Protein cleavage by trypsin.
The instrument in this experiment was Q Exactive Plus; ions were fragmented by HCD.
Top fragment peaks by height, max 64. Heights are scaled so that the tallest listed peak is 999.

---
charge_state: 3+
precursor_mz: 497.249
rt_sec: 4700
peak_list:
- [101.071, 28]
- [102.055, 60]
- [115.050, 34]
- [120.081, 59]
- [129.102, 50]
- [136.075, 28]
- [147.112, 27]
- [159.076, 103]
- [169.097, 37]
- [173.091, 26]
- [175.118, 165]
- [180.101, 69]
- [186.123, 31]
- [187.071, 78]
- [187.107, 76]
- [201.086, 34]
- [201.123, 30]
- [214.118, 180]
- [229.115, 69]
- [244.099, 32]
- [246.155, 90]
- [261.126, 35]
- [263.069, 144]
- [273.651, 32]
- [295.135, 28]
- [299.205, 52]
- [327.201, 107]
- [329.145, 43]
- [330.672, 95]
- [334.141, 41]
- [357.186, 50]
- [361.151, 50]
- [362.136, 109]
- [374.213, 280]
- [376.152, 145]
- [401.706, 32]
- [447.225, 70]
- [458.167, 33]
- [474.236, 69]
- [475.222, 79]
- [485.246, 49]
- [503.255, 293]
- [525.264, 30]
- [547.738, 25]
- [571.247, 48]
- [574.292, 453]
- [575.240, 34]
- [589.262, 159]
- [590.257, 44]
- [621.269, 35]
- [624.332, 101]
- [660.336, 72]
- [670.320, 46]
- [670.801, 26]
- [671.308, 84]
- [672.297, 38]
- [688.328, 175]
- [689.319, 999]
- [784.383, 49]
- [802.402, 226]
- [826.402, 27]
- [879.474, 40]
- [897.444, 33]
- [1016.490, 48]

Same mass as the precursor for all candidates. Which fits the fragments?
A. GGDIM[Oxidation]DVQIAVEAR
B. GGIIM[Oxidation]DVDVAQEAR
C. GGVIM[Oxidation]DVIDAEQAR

Option C, GGVIM[Oxidation]DVIDAEQAR.

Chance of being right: 99%
Assigned peaks: 101.071 [imm(Q)] | 102.055 [imm(E)] | 115.050 [b2] | 159.076 [int DA-CO] | 173.091 [int AE-CO] | 175.118 [y1] | 186.123 [a3] | 187.071 [int DA] | 201.086 [int AE] | 214.118 [b3] | 246.155 [y2] | 261.126 [int IM[Oxidation]] | 263.069 [int M[Oxidation]D] | 299.205 [a4] | 327.201 [b4] | 329.145 [int AEQ] | 357.186 [y3-NH3] | 362.136 [int M[Oxidation]DV] | 374.213 [y3] | 376.152 [int IM[Oxidation]D] | 401.706 [y7²⁺] | 474.236 [b5] | 475.222 [int VIM[Oxidation]D] | 485.246 [y4-H2O] | 503.255 [y4] | 525.264 [b6-CH4SO] | 571.247 [b6-H2O] | 574.292 [y5] | 589.262 [b6] | 624.332 [b7-CH4SO] | 660.336 [a7] | 670.320 [b7-H2O] | 671.308 [y6-H2O] | 672.297 [y6-NH3] | 688.328 [b7] | 689.319 [y6] | 802.402 [y7] | 1016.490 [y9]